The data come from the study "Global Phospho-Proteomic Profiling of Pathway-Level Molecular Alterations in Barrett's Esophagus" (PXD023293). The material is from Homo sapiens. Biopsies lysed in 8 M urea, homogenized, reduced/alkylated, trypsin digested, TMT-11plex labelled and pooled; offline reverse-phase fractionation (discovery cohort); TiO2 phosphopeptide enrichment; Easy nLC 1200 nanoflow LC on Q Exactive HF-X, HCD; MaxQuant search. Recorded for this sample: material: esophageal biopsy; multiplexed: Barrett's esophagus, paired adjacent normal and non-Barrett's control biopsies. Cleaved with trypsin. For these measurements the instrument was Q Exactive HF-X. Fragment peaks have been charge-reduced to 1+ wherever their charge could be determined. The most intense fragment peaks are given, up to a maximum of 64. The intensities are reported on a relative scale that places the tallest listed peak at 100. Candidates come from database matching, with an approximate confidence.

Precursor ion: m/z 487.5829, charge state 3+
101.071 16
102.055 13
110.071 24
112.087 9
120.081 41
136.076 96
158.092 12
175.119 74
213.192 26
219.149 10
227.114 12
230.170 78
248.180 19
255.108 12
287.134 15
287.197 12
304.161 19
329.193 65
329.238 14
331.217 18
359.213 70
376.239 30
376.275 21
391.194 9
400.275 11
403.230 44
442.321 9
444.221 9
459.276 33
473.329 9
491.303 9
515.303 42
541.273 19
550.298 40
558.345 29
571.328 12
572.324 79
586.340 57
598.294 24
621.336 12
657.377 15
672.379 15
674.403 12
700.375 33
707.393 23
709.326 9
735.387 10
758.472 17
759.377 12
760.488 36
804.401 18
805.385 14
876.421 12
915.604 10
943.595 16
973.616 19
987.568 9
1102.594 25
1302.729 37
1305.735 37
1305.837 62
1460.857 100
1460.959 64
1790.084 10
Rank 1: (+229.16)-GLDGYQGPDGPR
Est. probability: 0.99
Modifications: a TMT 6/10/11-plex tag on the N-terminus; Monoisotopic mass: 1459.7258 Da; Precursor error: +0.7 ppm; Bond coverage: 9 of 11; Protein's organism: Homo sapiens; Residues the ladder does not order: G1-L2, G10-P11
Identified fragments:
  136.076 imm Y
  572.324 b4
  230.170 intact tag
  175.119 y1
  329.193 y3
  515.303 b3
  598.294 y6
  707.393 a5
  541.273 y5
  101.071 imm Q
  158.092 y1-NH3
  400.275 b2
  735.387 b5
  112.087 imm R-NH3
  444.221 y4
  709.326 y7-NH3